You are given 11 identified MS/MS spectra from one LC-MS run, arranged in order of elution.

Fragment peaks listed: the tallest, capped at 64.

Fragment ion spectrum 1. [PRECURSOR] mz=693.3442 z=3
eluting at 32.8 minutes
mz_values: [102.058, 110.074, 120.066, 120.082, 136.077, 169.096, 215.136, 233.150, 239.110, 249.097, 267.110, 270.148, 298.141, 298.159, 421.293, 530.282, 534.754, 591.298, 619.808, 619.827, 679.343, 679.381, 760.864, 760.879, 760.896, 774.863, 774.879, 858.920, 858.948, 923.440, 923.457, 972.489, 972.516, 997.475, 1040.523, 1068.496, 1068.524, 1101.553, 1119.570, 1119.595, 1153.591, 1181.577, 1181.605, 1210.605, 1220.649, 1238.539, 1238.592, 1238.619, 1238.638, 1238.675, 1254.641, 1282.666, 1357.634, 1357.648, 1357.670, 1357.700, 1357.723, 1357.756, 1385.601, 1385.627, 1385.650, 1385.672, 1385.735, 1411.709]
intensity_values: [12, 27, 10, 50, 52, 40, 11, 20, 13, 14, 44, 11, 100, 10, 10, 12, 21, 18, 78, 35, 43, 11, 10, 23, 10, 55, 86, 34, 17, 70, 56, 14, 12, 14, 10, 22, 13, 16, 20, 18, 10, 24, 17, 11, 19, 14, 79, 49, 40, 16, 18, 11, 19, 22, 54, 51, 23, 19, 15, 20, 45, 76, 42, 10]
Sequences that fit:
  HEATLRCWALGFYPAEIT	near certain
Backbone bonds with an ion: 10 of 17
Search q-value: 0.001
Fragment assignments: {"y1-H2O": 102.058, "immonium H": 110.074, "y1": 120.066, "immonium F": 120.082, "immonium Y": 136.077, "int. PA": 169.096, "y2-H2O": 215.136, "y2": 233.150, "a2": 239.110, "b2-H2O": 249.097, "b2": 267.110, "int. PAE": 298.141, "y5": 530.282, "b9++": 534.754, "b10++": 591.298, "b11++": 619.808, "b13++": 774.879, "b15++": 858.920, "b16++": 923.440, "b8": 997.475, "a9": 1040.523, "b9": 1068.496, "a10": 1153.591, "b10": 1181.577, "a11": 1210.605, "b11": 1238.619, "a12": 1357.670, "b12": 1385.672}

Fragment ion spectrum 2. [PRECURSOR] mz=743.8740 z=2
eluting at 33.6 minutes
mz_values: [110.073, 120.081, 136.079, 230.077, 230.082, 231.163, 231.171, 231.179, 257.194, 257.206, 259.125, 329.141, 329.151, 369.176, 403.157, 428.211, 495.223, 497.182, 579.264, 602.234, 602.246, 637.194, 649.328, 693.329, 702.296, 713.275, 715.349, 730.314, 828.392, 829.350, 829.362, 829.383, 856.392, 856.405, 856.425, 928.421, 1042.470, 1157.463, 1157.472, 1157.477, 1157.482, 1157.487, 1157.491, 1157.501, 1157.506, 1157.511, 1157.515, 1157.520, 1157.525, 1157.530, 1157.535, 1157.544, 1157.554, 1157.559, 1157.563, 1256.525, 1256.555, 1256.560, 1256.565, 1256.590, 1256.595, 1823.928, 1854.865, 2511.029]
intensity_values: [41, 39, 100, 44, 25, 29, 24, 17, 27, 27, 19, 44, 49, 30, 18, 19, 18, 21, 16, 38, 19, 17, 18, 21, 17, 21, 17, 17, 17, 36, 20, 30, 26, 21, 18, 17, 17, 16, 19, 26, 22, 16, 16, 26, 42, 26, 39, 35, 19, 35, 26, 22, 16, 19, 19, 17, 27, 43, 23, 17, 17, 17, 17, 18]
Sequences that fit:
  NDVVQHYWDVLV	near certain
Backbone bonds with an ion: 8 of 11
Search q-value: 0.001
Fragment assignments: {"immonium H": 110.073, "b2": 230.077, "y2": 231.171, "b3": 329.141, "b4": 428.211, "b9++": 579.264, "b6": 693.329, "a7": 828.392, "b7": 856.392, "b8": 1042.470, "b9": 1157.501, "b10": 1256.565}

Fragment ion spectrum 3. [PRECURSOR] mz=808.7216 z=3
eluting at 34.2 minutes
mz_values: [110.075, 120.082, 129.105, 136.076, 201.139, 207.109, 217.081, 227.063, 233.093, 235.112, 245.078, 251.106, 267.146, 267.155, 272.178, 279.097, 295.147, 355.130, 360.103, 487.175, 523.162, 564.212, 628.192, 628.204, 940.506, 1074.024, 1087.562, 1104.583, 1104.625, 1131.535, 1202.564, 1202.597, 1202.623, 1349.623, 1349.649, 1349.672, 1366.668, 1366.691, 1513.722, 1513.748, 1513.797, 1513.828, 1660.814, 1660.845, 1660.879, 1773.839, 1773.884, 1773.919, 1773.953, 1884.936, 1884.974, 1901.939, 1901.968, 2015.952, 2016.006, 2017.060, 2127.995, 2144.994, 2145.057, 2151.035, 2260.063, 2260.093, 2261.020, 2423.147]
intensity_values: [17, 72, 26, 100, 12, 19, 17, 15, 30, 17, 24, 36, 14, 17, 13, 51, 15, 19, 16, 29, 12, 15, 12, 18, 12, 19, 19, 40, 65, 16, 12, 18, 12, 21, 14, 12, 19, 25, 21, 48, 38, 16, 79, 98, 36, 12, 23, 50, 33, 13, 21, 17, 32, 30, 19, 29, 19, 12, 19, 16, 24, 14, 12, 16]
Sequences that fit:
  YDEDQLFFFDFSQNTRVPR	near certain
Backbone bonds with an ion: 9 of 18
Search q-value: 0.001
Fragment assignments: {"immonium F": 120.082, "immonium Y": 136.076, "int. FS-CO": 207.109, "int. DE-CO": 217.081, "int. DE-H2O": 227.063, "int. FS": 235.112, "int. DE": 245.078, "a2": 251.106, "int. FF-CO": 267.146, "y2": 272.178, "b2": 279.097, "int. FF": 295.147, "int. DED": 360.103, "b4": 523.162, "y8-NH3": 940.506, "y9-NH3": 1087.562, "y9": 1104.583, "y10-NH3": 1202.597, "y11-NH3": 1349.649, "y11": 1366.691, "y12": 1513.748, "y13": 1660.814, "y14": 1773.919, "y15-NH3": 1884.936, "y15": 1901.968, "y17-H2O": 2127.995, "y18": 2261.020}

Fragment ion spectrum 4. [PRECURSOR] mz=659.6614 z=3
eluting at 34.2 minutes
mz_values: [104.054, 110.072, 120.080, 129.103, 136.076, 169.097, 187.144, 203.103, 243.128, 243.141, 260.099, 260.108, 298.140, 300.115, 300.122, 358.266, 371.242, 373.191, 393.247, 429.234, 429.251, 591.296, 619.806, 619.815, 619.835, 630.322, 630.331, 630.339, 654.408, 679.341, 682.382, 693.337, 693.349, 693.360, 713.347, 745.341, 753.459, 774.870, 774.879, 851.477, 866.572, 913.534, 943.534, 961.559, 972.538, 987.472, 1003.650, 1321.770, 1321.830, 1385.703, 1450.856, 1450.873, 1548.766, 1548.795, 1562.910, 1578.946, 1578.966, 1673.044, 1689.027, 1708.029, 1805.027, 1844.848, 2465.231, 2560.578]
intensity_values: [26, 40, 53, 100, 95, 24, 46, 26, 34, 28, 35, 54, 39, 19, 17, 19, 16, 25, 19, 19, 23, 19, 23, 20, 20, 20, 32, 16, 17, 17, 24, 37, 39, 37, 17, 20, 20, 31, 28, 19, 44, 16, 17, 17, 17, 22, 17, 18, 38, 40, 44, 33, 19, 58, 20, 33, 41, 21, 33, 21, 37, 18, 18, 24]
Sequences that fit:
  HEATLRCWALGFYPAEI	very likely
Backbone bonds with an ion: 5 of 16
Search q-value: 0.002
Fragment assignments: {"immonium H": 110.072, "immonium F": 120.080, "immonium Y": 136.076, "y2-H2O": 243.128, "int. PAE": 298.140, "int. TLR": 371.242, "y4": 429.234, "b10++": 591.296, "b11++": 619.806, "b12++": 693.337, "y12++": 713.347, "b13++": 774.870, "b12": 1385.703, "b13": 1548.766}

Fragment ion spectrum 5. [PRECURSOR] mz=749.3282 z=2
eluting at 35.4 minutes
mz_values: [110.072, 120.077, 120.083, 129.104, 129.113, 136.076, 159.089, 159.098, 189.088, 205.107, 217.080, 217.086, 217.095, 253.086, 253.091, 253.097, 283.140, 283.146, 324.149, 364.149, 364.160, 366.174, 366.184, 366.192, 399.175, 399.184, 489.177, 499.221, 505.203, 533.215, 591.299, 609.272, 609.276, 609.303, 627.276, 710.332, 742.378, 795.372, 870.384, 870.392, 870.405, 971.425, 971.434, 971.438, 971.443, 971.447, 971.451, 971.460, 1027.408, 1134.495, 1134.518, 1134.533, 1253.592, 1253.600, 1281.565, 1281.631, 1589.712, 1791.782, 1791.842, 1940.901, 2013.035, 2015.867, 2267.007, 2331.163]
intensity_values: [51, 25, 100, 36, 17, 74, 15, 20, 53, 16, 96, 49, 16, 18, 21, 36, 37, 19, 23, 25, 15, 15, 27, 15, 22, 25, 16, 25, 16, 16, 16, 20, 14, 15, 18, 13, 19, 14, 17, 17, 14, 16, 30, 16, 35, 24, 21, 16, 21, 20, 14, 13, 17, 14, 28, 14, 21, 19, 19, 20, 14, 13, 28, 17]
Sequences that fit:
  SEFYTGWLDHWG	near certain
Backbone bonds with an ion: 6 of 11
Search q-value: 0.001
Fragment assignments: {"immonium H": 110.072, "immonium F": 120.083, "immonium Y": 136.076, "immonium W": 159.089, "a2": 189.088, "b2": 217.080, "b3": 364.149, "int. LDH": 366.174, "y3": 399.175, "y5-H2O": 609.276, "y5": 627.276, "y7": 870.392, "y8": 971.438, "y9": 1134.495, "y10": 1281.565}

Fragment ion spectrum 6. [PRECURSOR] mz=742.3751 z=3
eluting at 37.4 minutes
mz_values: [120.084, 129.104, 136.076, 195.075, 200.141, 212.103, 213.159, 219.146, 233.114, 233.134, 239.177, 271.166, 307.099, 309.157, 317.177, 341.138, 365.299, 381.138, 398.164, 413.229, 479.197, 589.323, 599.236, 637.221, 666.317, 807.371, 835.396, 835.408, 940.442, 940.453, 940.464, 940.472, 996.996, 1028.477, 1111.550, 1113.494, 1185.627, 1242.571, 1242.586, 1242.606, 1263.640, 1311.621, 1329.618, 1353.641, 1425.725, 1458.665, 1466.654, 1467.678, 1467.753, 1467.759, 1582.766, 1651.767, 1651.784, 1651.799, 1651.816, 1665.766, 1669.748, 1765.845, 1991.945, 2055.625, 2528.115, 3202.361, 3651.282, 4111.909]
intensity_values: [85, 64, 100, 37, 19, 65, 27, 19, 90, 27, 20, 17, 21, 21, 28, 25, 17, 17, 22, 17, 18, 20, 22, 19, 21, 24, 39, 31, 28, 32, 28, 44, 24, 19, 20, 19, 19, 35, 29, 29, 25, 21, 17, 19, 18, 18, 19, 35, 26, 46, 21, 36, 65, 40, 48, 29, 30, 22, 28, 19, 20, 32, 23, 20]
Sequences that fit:
  NPEGGPNWVRNFVDSPIIVD	very likely
Backbone bonds with an ion: 8 of 19
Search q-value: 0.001
Fragment assignments: {"b2-NH3": 195.075, "b2": 212.103, "y2": 233.114, "b3": 341.138, "b4-NH3": 381.138, "b4": 398.164, "b15++": 835.396, "b17++": 940.453, "b18++": 996.996, "b13": 1467.678, "b14": 1582.766, "b15-H2O": 1651.767, "b15": 1669.748}

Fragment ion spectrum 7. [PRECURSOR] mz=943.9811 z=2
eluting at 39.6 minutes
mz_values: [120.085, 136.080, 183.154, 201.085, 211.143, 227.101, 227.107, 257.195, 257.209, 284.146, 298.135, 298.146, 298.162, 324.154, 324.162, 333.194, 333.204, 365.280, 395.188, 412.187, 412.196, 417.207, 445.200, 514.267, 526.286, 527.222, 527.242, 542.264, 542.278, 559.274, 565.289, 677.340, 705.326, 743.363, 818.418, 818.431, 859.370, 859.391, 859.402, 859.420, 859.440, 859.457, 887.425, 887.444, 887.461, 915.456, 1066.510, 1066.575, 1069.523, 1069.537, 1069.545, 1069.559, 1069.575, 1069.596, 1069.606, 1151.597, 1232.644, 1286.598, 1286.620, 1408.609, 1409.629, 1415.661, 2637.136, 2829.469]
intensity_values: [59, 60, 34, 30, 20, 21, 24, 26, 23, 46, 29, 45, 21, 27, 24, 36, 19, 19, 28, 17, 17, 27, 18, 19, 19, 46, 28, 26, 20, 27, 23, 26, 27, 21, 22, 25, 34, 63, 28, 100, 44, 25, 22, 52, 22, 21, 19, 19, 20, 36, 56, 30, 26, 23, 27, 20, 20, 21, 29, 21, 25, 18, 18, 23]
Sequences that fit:
  LPPEAFYPIPWQDWK	near certain
Backbone bonds with an ion: 7 of 14
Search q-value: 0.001
Fragment assignments: {"a2": 183.154, "b2": 211.143, "y2": 333.194, "y8-H2O++": 526.286, "b7": 818.418, "y6": 859.402, "y14++": 887.444, "a8": 887.461, "b8": 915.456, "y8": 1069.545, "y9": 1232.644}

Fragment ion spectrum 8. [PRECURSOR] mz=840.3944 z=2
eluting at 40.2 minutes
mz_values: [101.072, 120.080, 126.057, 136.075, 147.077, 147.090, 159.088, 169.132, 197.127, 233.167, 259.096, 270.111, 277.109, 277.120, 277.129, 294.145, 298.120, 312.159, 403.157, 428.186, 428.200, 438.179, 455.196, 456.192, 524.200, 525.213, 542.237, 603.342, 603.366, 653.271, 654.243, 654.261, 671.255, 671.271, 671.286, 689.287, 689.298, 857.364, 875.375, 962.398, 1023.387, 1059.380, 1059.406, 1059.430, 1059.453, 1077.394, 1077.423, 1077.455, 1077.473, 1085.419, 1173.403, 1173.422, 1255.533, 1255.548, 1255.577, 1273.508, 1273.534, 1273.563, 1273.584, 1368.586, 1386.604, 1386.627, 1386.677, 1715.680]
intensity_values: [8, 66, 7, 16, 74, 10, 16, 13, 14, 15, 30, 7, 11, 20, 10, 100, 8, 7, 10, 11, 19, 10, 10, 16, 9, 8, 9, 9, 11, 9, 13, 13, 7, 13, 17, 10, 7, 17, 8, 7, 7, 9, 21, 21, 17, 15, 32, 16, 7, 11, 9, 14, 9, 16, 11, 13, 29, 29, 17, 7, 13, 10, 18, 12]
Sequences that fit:
  QGTWSEWSDPVIFQ	near certain
Backbone bonds with an ion: 7 of 13
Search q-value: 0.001
Fragment assignments: {"a1": 101.072, "immonium F": 120.080, "y1": 147.077, "int. PV-CO": 169.132, "int. PV": 197.127, "b3-NH3": 270.111, "y2-NH3": 277.120, "y2": 294.145, "int. DPV": 312.159, "int. WSE": 403.157, "b4-H2O": 455.196, "b4-NH3": 456.192, "b5-H2O": 542.237, "y5": 603.342, "b6-H2O": 671.271, "b6": 689.287, "b7-H2O": 857.364, "b7": 875.375, "b8": 962.398, "b9-H2O": 1059.406, "b9": 1077.423, "b11-H2O": 1255.533, "b11": 1273.534, "b12": 1386.627}

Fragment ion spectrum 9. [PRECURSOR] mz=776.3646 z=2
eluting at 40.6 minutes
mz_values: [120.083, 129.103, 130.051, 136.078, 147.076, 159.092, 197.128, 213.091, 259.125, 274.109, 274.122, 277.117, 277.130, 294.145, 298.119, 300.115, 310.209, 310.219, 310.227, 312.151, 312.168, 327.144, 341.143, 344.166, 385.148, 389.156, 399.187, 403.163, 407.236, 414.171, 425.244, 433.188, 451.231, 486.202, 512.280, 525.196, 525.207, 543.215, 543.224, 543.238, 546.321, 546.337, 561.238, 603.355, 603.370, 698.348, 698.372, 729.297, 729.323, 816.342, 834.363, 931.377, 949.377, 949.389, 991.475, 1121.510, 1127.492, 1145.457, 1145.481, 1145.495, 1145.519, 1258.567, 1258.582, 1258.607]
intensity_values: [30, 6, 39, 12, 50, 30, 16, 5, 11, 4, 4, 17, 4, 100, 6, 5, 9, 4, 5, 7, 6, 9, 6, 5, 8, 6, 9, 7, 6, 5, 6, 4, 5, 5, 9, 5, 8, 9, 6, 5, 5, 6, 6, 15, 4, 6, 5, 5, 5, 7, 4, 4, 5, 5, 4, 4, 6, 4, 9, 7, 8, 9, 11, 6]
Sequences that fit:
  GTWSEWSDPVIFQ	near certain
Backbone bonds with an ion: 6 of 12
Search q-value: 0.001
Fragment assignments: {"immonium F": 120.083, "y1-NH3": 130.051, "y1": 147.076, "immonium W": 159.092, "int. PV": 197.128, "int. DP": 213.091, "int. WS": 274.122, "y2-NH3": 277.117, "y2": 294.145, "int. PVI": 310.219, "b3-H2O": 327.144, "int. WSE-H2O": 385.148, "int. SDPV": 399.187, "int. WSE": 403.163, "y3": 407.236, "b4-H2O": 414.171, "int. DPVI": 425.244, "int. WSDP": 486.202, "b5-H2O": 543.224, "b5": 561.238, "y5": 603.355, "b6-H2O": 729.297, "b7-H2O": 816.342, "b7": 834.363, "b8-H2O": 931.377, "b8": 949.377, "y8": 991.475, "b10-H2O": 1127.492, "b10": 1145.495, "b11": 1258.567}

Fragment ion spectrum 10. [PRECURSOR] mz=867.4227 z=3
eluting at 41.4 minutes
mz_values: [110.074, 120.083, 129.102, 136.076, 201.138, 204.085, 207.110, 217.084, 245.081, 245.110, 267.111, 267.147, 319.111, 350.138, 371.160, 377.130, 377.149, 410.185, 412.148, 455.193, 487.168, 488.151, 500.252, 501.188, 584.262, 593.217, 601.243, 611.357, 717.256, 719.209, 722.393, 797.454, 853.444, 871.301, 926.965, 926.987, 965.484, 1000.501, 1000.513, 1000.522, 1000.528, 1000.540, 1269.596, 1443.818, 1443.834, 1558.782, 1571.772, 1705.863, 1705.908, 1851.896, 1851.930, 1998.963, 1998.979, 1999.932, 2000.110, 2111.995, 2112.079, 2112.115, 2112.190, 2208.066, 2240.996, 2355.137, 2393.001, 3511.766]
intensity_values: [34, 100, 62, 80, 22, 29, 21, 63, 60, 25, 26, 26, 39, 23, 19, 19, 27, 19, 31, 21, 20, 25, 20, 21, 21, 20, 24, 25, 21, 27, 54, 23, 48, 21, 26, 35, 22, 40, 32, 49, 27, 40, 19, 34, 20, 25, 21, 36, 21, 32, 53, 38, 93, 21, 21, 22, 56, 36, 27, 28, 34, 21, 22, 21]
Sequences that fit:
  DEDQLFFFDFSQNTRVPRLPE	very likely
Backbone bonds with an ion: 9 of 20
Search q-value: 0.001
Fragment assignments: {"immonium F": 120.083, "a2": 217.084, "b2": 245.081, "y2": 245.110, "int. DFS": 350.138, "b4": 488.151, "int. QNTR": 500.252, "b5": 601.243, "y5": 611.357, "y12++": 722.393, "y14++": 853.444, "y15++": 926.965, "y16++": 1000.501, "y12": 1443.818, "y13": 1558.782, "y14": 1705.863, "y16": 1999.932}

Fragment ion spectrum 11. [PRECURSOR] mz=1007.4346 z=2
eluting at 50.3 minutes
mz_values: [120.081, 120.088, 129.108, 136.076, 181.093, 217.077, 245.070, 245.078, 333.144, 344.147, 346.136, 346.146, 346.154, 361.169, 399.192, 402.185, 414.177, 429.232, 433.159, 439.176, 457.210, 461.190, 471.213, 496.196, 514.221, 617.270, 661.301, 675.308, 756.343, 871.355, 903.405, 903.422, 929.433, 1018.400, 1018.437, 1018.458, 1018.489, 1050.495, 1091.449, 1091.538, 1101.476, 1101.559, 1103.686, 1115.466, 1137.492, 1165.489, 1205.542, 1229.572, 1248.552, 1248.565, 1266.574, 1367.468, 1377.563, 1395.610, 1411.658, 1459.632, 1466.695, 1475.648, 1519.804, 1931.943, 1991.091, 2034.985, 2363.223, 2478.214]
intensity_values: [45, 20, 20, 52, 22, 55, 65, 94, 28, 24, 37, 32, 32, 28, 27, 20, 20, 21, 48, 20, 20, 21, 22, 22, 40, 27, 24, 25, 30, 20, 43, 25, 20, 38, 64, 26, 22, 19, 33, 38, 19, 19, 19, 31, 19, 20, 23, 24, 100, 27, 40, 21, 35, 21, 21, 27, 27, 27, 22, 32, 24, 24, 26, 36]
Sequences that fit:
  FPTEADLEDFTEAAVDED	very likely
Backbone bonds with an ion: 7 of 17
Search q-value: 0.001
Fragment assignments: {"immonium F": 120.081, "y2-H2O": 245.078, "int. VDE": 344.147, "int. PTEA": 399.192, "b4-H2O": 457.210, "int. PTEAD": 514.221, "b6": 661.301, "b7-H2O": 756.343, "b8": 903.405, "b9": 1018.437, "b10": 1165.489, "b11-H2O": 1248.552, "b11": 1266.574, "b12-H2O": 1377.563, "b12": 1395.610, "b13": 1466.695}

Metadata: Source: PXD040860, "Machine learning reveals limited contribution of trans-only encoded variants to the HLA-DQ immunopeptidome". The sample material stems from Homo sapiens. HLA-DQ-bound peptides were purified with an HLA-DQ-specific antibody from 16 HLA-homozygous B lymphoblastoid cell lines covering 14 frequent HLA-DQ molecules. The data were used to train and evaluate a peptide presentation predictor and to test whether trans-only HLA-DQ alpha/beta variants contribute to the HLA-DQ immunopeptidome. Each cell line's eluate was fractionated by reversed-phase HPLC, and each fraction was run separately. The sample: run type: fraction series; strain: IHW09004; material: HLA-homozygous B lymphoblastoid cells; medium: RPMI with 15% fetal bovine serum and sodium pyruvate; extract: HLA-DQ-bound peptides (SPVL3 antibody affinity eluate); fraction: RP-HPLC fraction 26. Enzyme field: none; sample not digested. Acquisition instrument: TripleTOF 5600.